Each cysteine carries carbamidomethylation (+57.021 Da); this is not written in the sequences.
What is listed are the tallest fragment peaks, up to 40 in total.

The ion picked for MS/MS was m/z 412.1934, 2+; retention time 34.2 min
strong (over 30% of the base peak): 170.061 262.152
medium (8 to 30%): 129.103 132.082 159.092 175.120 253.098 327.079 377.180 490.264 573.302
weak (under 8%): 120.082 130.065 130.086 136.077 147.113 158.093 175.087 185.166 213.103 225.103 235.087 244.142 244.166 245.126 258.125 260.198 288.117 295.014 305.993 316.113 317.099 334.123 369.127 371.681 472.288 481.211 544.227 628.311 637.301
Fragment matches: 175.120 y(1)+, 262.152 y(2)+, 377.180 y(3)+, 490.264 y(4)+, 637.301 y(5)+, 334.123 b(2)+, 158.093 y(1)-NH3+, 244.142 y(2)-H2O+, 245.126 y(2)-NH3+, 573.302 y(5)-CH4SO+, 316.113 b(2)-H2O+, 544.227 b(4)-H2O+, 159.092 immonium W
Proposed peptides:
1. WM(ox)IDSR | 0.99
Explained intensity: 52%
From protein: Succinate dehydrogenase [ubiquinone] iron-sulfur subunit, mitochondrial (SDHB, P21912)
Residues: 218-223
Protein's organism: Homo sapiens
Measured neutral mass: 822.372 Da

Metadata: Source species: Homo sapiens. Digest: trypsin. Fragmentation used: HCD.